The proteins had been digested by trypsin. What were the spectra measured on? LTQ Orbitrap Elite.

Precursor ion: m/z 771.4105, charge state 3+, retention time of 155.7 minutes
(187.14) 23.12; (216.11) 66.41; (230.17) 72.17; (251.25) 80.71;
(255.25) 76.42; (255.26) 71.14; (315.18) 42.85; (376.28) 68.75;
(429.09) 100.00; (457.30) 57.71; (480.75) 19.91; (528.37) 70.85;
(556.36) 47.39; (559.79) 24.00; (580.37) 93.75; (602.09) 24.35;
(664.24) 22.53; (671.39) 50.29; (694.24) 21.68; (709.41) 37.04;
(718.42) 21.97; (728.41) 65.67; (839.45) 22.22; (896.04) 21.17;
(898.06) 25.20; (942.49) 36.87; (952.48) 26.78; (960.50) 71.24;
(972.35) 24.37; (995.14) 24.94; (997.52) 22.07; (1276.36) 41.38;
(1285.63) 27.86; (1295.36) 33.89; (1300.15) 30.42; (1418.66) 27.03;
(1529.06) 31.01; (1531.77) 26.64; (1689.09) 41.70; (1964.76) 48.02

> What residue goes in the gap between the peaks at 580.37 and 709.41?
The residue matching the gap of 129.04 is glutamate (E), residue mass 129.04.

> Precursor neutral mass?
A neutral mass of 2311.210 Da follows from (m/z − 1.00728) × 3.

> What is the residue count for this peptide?
It contains 18 residues.

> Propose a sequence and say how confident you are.
(+229.16)-GLGVN(+0.98)GMTLSSLNEEGFK(+229.16)
How sure: near certain, 99%

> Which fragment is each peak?
tag ion = 230.17; y1 = 376.28; b3 = 457.30; a4 = 528.37; b4 = 556.36; y3 = 580.37; b5 = 671.39; y4 = 709.41; b6 = 728.41; b8-18 = 942.49; b8 = 960.50

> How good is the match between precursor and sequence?
m/z calculated: 771.4118. Resulting error: -1.7 ppm.

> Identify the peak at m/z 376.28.
What appears at m/z 376.28 is y1, namely the last residue (K), charge 1+.

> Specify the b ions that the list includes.
b3, b4, b5, b6 and b8.

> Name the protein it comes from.
Dihydropyrimidine dehydrogenase [NADP(+)] (A0A3Q2ED11), residues 260 to 277.